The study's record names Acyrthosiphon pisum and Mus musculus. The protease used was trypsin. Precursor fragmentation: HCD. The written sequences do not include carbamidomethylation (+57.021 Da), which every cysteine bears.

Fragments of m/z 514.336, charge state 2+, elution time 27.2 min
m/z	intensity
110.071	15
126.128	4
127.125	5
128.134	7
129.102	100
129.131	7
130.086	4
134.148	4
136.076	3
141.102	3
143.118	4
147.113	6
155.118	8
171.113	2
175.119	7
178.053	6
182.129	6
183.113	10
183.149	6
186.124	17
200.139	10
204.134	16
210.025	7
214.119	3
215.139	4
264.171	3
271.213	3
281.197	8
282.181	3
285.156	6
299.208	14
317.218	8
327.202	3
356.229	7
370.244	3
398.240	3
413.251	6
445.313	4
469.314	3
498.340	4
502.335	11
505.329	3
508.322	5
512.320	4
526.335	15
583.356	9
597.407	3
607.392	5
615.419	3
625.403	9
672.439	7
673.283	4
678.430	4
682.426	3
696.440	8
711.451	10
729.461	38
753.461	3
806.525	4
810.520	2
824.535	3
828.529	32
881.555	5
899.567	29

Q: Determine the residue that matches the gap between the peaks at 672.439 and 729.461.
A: A difference of 57.022 is observed; it matches glycine (G), residue mass 57.021.

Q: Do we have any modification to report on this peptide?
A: No reportable modification.

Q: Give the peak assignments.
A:
147.113	y1 +K
204.134	y2 +G
317.218	y3 +L
445.313	y4 +K
502.335	y5 +G
615.419	y6 +L
672.439	y7 +G
729.461	y8 +G
828.529	y9 +V
899.567	y10 +A
200.139	b2 +KA
299.208	b3 +V
356.229	b4 +G
413.251	b5 +G
526.335	b6 +L
583.356	b7 +G
711.451	b8 +K
824.535	b9 +L
881.555	b10 +G
129.102	y1-18
130.086	y1-17
186.124	y2-18
182.129	b2-18
183.113	b2-17
281.197	b3-18
282.181	b3-17
508.322	b6-18
806.525	b9-18
271.213	a3
498.340	a6
505.329	p-18^2
143.118	int. AV-28
171.113	int. AV
214.119	int. VGG
285.156	int. AVGG
327.202	int. VGGL

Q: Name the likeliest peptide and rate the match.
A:
  KAVGGLGKLGK | confident, 99%